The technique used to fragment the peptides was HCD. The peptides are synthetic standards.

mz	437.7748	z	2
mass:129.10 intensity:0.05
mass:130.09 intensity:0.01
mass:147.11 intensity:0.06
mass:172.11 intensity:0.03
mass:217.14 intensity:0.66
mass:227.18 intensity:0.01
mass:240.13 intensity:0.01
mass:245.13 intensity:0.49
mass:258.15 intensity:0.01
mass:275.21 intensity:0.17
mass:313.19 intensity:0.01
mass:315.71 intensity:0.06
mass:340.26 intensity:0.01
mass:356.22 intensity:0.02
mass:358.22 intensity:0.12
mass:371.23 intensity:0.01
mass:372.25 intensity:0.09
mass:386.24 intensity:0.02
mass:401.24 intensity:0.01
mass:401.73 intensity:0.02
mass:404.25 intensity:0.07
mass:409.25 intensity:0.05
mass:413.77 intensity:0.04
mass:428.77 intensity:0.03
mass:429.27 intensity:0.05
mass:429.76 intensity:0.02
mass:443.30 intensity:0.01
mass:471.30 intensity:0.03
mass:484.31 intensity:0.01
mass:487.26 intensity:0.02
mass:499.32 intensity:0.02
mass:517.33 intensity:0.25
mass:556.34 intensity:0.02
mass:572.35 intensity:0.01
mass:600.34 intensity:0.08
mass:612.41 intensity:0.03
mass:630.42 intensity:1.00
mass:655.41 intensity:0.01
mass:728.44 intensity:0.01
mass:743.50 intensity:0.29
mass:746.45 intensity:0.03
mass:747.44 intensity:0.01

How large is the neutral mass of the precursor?
Neutral mass = 2 × (m/z − 1.00728) = 873.535 Da.

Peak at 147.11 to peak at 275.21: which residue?
Delta = 128.10; match: lysine (K) (residue mass 128.09).

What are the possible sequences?
  MLLLEKK	99%

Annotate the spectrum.
129.10	y1-H2O
130.09	y1-NH3
147.11	y1
217.14	a2
227.18	LL internal
240.13	EK-H2O internal
245.13	b2
258.15	EK internal
275.21	y2
315.71	y5++
340.26	LLL internal
356.22	LLE internal
358.22	b3
371.23	LEK internal
372.25	y6++
386.24	y3-H2O
404.25	y3
428.77	prec-H2O++
429.27	prec-NH3++
443.30	a4
471.30	b4
484.31	LLEK internal
499.32	y4-H2O
517.33	y4
572.35	a5
600.34	b5
612.41	y5-H2O
630.42	y5
728.44	b6
743.50	y6

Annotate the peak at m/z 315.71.
m/z 315.71 represents y5++, namely the last 5 residues (LLEKK), charge 2+.

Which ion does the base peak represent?
What appears at m/z 630.42 is y5, namely the last 5 residues (LLEKK), charge 1+.

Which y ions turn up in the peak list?
y1, y2, y3, y4, y5 and y6.

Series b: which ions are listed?
b2, b3, b4, b5 and b6.